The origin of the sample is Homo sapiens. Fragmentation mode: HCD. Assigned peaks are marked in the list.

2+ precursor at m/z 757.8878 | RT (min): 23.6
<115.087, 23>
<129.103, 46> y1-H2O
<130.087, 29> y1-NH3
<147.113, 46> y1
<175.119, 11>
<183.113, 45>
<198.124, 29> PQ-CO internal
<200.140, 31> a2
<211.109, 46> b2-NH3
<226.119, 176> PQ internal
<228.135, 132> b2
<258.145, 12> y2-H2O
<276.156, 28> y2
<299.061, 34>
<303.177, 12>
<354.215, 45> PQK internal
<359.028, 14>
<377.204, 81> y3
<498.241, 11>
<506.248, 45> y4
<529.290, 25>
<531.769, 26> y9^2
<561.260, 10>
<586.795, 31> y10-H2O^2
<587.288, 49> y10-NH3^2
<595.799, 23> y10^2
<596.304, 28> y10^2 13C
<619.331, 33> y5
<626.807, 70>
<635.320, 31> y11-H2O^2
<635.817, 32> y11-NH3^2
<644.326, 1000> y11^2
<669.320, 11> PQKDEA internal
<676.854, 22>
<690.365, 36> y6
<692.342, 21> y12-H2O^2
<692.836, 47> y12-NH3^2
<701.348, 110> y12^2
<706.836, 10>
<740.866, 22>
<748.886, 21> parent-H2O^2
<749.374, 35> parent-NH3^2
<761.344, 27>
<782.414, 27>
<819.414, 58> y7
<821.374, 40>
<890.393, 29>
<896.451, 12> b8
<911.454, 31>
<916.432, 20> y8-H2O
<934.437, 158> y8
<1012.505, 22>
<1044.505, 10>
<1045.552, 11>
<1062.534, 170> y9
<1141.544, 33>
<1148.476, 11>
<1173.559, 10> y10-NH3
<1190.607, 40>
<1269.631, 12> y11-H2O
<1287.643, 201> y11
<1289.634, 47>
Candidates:
#1 INPQKDEALETEK (near certain, 99%)
Error: -0.9 ppm; Matched intensity: 82%; Measured neutral mass: 1513.761 Da; Order taken from the database: none